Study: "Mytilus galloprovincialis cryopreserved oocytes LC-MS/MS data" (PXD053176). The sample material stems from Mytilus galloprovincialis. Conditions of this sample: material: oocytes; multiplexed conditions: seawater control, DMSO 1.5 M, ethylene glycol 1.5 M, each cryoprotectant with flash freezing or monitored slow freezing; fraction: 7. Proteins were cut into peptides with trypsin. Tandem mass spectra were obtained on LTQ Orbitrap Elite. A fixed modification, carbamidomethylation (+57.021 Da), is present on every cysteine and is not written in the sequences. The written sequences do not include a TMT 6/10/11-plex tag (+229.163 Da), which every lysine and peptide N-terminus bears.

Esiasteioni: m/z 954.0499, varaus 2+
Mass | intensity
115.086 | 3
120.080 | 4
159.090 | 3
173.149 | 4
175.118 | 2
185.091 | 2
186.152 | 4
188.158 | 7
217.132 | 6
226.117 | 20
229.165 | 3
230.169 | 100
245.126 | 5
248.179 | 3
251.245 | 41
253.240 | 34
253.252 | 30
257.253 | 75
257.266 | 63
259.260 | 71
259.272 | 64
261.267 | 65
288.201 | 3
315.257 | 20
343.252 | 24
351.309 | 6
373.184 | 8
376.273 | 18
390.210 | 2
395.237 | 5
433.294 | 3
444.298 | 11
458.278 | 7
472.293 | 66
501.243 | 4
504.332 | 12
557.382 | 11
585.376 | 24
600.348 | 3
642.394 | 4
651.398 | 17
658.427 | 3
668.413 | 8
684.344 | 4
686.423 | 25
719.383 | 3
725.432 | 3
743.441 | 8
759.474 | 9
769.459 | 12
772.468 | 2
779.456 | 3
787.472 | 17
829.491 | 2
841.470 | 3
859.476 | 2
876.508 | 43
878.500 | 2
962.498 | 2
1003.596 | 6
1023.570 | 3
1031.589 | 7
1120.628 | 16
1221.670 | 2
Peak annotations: {"y1": 376.273, "y2": 504.332, "y3": 651.398, "y4": 779.456, "y5": 876.508, "y6": 1023.570, "y7": 1120.628, "y8": 1221.670, "b1": 343.252, "b2": 472.293, "b3": 585.376, "b4": 686.423, "b5": 787.472, "b7": 1031.589, "y5-17": 859.476, "b4-18": 668.413, "b5-18": 769.459, "a1": 315.257, "a2": 444.298, "a3": 557.382, "a4": 658.427, "a5": 759.474, "a7": 1003.596, "int(FPQ)": 373.184, "int(PQFQ)": 501.243, "immonium F": 120.080, "tag ion": 230.169}
Best hit: LEITTPFPQFQK (0.99)
Elemental formula: C85[13C]8H145N17[15N]2O23
Monoisotopic mass: 1906.0970 Da
Precursor mass error: -6.1 ppm
Intensity explained: 45%